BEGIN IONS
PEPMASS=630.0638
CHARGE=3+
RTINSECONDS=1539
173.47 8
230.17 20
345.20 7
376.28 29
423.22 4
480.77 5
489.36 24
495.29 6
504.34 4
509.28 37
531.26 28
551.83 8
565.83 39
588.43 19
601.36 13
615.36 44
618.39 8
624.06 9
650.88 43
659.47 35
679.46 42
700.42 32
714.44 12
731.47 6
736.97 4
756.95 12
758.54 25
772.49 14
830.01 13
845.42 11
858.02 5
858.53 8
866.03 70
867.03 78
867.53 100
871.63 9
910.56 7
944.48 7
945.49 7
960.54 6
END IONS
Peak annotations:
376.28 y1 +K(+229.16)
489.36 y2 +I
588.43 y3 +V
659.47 y4 +A
758.54 y5 +V
679.46 y8²⁺ +K(+229.16)EI
736.97 y9²⁺ +D
772.49 y10²⁺ +A
345.20 b1 +(+229.16)-D
531.26 b3 +AD
509.28 b5²⁺ +K(+229.16)E
565.83 b6²⁺ +I
615.36 b7²⁺ +V
650.88 b8²⁺ +A
700.42 b9²⁺ +V
756.95 b10²⁺ +I
624.06 precursor-H2O³⁺
230.17 intact tag
Proposed peptide: (+229.16)-DADK(+229.16)EIVAVIK(+229.16)
Confidence in the match: 99%
Mods: a TMT 6/10/11-plex tag on the N-terminus, a TMT 6/10/11-plex tag on K4 and a TMT 6/10/11-plex tag on K11
Mass error: +2.4 ppm
Bond coverage: 9 of 10
Organism: Chlamydomonas reinhardtii
Observed mass: 1887.170 Da

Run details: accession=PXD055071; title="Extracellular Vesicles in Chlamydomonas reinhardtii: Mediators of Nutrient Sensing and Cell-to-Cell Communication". Organism(s): Chlamydomonas reinhardtii. Sample conditions: material: extracellular vesicles from culture medium. Cleaved with trypsin. MS2 spectra: HCD, acquired on Orbitrap Fusion.